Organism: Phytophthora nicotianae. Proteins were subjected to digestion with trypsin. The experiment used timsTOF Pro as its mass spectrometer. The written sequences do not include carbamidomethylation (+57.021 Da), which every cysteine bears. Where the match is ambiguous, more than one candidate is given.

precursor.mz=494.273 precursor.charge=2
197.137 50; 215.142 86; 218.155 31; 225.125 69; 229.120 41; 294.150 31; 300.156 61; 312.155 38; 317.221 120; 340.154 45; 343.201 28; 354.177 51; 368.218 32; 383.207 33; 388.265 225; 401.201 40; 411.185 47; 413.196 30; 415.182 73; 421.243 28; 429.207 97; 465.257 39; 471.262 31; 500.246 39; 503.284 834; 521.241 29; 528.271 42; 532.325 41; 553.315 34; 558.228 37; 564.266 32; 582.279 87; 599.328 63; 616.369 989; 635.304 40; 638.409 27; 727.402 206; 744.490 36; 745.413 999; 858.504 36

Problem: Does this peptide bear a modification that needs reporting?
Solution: No, none to report.

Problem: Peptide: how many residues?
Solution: The peptide has 9 residues.

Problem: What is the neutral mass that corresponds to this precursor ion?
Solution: The expression (m/z − 1.00728) × 2 evaluates to 986.531 Da.

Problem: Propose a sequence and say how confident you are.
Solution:
- ELELDAVAK (confidence 0.99)

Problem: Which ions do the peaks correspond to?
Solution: 745.413: y7; 616.369: y6; 503.284: y5; 727.402: y7-H2O; 317.221: y3; 582.279: b5-H2O; 215.142: a2; 225.125: b2-H2O; 300.156: internal LDA; 229.120: internal LD; 858.504: y8; 218.155: y2; 421.243: y8-NH3++

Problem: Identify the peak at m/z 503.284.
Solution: The m/z 503.284 peak is y5, meaning the last 5 residues (DAVAK), charge 1+.

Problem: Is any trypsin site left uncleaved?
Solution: No missed cleavages.

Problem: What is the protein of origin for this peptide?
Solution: Carbamoyl phosphate synthase arginine-specific large chain (L914_13927, W2MWI7), residues 1176 to 1184; the same sequence is also encoded elsewhere (other genes: 3).